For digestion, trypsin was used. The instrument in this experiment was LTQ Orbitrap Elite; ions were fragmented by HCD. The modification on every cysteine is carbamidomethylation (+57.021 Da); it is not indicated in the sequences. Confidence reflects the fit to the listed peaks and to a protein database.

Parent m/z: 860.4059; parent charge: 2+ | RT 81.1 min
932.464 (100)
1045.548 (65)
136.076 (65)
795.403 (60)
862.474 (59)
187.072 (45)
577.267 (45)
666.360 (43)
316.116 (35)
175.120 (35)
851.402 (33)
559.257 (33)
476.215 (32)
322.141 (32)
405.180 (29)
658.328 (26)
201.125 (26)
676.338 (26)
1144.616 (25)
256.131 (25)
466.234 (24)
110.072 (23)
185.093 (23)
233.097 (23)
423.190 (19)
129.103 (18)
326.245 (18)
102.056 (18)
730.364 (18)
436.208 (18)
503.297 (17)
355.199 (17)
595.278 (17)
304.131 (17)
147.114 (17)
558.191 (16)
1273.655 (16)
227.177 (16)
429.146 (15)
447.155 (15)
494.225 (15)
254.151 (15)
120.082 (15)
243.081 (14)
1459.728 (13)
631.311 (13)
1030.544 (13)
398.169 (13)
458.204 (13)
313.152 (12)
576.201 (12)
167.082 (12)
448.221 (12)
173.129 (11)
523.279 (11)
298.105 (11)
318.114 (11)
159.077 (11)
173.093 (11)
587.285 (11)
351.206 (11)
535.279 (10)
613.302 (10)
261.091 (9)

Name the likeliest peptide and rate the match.
1. EMGEEVLHEYTQVR (very strong, 99%)

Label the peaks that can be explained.
102.056 a1 | 110.072 H immonium | 136.076 Y immonium | 159.077 int GE-CO | 175.120 y1 | 187.072 int GE | 233.097 a2 | 243.081 b2-H2O | 261.091 b2 | 298.105 int GEE-H2O | 316.116 int GEE | 318.114 b3 | 429.146 b4-H2O | 447.155 b4 | 503.297 y4 | 523.279 y8 2+ | 558.191 b5-H2O | 576.201 b5 | 666.360 y5 | 730.364 y12 2+ | 795.403 y6 | 851.402 precursor-H2O 2+ | 932.464 y7 | 1045.548 y8 | 1144.616 y9 | 1273.655 y10 | 1459.728 y12

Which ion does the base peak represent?
m/z 932.464 is due to y7, that is, the last 7 residues (HEYTQVR), charge 1+.